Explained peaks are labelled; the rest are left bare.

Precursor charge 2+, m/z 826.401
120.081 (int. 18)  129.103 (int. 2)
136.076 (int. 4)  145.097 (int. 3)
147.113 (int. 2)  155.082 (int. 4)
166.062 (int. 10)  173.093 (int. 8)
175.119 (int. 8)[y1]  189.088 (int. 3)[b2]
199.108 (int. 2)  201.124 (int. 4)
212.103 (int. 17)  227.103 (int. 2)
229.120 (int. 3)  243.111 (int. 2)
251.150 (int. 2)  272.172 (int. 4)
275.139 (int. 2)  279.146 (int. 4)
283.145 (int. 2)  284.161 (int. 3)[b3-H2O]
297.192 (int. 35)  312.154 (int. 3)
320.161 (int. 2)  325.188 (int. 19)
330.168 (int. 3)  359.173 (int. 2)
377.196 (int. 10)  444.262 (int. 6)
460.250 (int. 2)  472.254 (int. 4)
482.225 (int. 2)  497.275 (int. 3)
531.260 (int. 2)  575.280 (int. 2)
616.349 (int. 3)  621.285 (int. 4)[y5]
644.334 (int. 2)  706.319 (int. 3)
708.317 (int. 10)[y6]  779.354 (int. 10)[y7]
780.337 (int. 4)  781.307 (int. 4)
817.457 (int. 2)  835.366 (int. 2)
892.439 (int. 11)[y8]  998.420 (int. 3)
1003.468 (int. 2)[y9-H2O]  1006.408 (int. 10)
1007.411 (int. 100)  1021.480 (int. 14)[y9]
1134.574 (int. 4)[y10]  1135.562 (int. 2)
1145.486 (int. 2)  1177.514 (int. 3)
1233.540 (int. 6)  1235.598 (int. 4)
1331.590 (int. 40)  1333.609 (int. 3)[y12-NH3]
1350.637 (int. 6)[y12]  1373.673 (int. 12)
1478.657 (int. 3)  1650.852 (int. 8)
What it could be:
  STIDTLELASSETER, probability 99%
Chemical formula: C67H114N18O30
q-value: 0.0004
From protein: CAP-Gly domain-containing protein (SMACR_00349, A0A8S8ZFD3)
Residues: 450-464

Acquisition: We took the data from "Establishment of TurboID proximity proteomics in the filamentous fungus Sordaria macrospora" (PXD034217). The sample was obtained from Sordaria macrospora. Conditions of this sample: material: mycelium; medium: Sordaria Westergaard's medium with 50 nM biotin and 40 mg/L arginine; time: 4 days growth; treatment: biotin boost 10 µM, 30 min; extract: biotin affinity purification (Strep-Tactin). The digesting enzyme was trypsin. Run on Q Exactive HF. Note that fragments of known charge are reported as if singly charged.